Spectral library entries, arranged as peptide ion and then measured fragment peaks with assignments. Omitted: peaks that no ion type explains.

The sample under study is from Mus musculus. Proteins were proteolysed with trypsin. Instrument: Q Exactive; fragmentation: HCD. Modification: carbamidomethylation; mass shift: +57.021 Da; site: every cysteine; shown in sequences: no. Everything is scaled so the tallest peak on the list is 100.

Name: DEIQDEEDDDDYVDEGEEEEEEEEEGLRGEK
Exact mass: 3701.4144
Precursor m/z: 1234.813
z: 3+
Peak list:
(2006.82 30) (y17+)
(1673.72 14) (y14-H2O+)
(1664.62 36) (y28-NH3++)
(1609.11 86) (y27++)
(1552.09 57) (y26++ isotope)
(1551.59 22) (y26++)
(1543.09 27) (y26-NH3++)
(1487.08 47) (y25++)
(1478.56 18) (y25-NH3++)
(1434.65 16) (y12+ isotope)
(1433.63 16) (y12+)
(1423.06 85) (y24++ isotope)
(1422.55 45) (y24++)
(1414.04 19) (y24-NH3++)
(1365.03 50) (y23++)
(1307.52 35) (y22++)
(1304.61 14) (y11+)
(1250.01 36) (y21++)
(1192.50 41) (y20++)
(1061.93 100) (y18++ isotope)
(1061.43 70) (y18++)
(1046.51 30) (y9+)
(1004.42 43) (y17++ isotope)
(1003.92 30) (y17++)
(995.41 24) (y17-NH3++)
(939.40 43) (y16++)
(917.47 22) (y8+)
(788.42 35) (y7+)
(659.38 31) (y6+)
(652.80 15) (y11++)
(588.29 14) (y10++)
(583.24 17) (b5-H2O+)
(489.28 14) (y4+)
(486.22 21) (b4+)
(461.12 13) (int(DDDD))
(373.14 15) (int(QDE))
(358.16 63) (b3+)
(357.18 32) (int(IQD))
(259.09 14) (int(EE))
//
Probability: 99%

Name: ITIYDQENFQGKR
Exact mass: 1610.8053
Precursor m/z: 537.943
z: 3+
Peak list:
(1284.59 13) (y10+)
(1121.54 40) (y9+)
(1006.51 18) (y8+)
(878.44 31) (y7+)
(749.87 35) (y12++)
(749.41 25) (y6+)
(699.34 37) (y11++)
(643.30 66) (y10++ isotope)
(642.80 64) (y10++)
(634.29 18) (y10-NH3++)
(561.27 32) (y9++)
(503.76 32) (y8++)
(495.24 21) (y8-NH3++)
(488.30 15) (y4+)
(360.23 37) (y3+)
(310.21 11) (b3-H2O+)
(244.09 10) (int(DQ))
(215.14 62) (b2+)
(197.13 30) (b2-H2O+)
(187.14 100) (a2+)
(186.09 12) (int(QG))
(175.12 43) (y1+)
(136.08 62) (immonium Y)
(120.08 17) (immonium F)
//
Probability: 99%